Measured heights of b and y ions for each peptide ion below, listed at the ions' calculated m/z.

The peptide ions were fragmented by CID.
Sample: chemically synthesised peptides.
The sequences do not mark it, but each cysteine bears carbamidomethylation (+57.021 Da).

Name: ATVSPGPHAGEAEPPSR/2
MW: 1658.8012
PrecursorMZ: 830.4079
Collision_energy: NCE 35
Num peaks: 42
262.15 3 y2
272.16 6 b3
359.19 36 b4
359.20 36 y3
374.19 3 b8 2+
421.70 6 y8 2+
438.22 33 b10 2+
456.25 532 b5
456.26 532 y4
457.22 137 y9 2+
513.27 6 b6
525.75 16 y10 2+
538.26 3 b12 2+
574.28 50 y11 2+
585.30 39 y5
602.78 67 b13 2+
602.79 67 y12 2+
610.32 8 b7
651.31 999 b14 2+
651.32 999 y13 2+
656.34 87 y6
694.83 309 y14 2+
743.35 6 b16 2+
744.37 73 y15 2+
747.38 51 b8
785.38 38 y7
818.42 69 b9
842.40 153 y8
875.44 13 b10
913.44 90 y9
1004.48 50 b11
1050.50 17 y10
1075.52 39 b12
1147.55 60 y11
1204.56 478 b13
1204.57 478 y12
1301.61 179 b14
1301.62 179 y13
1388.66 20 y14
1398.66 9 b15
1485.70 6 b16
1487.72 6 y15

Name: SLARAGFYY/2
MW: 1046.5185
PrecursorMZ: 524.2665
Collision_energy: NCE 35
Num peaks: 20
182.08 318 y1
201.12 107 b2
250.15 1 b5 2+
272.16 18 b3
345.14 430 y2
352.20 5 b7 2+
424.21 9 y7 2+
428.26 148 b4
433.73 270 b8 2+
480.75 17 y8 2+
492.21 85 y3
499.30 63 b5
549.23 21 y4
556.32 112 b6
620.27 83 y5
703.39 545 b7
776.37 82 y6
847.41 538 y7
866.45 999 b8
960.49 2 y8

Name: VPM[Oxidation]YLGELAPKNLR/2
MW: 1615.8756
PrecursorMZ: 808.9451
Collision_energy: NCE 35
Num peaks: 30
288.20 21 y2
344.16 35 b3
402.25 53 y3
406.26 3 y7 2+
499.29 26 y9 2+
507.23 91 b4
530.34 30 y4
555.84 55 y10 2+
608.33 11 b11 2+
620.31 185 b5
627.39 999 y5
637.37 117 y11 2+
665.35 30 b12 2+
677.33 68 b6
698.43 593 y6
710.88 296 y12 2+
759.41 856 y13 2+
811.51 66 y7
919.46 184 b8
940.56 153 y8
990.50 301 b9
997.58 997 y9
1087.55 3 b10
1110.66 254 y10
1215.64 13 b11
1273.73 167 y11
1329.69 12 b12
1420.76 59 y12
1442.77 42 b13
1517.81 2 y13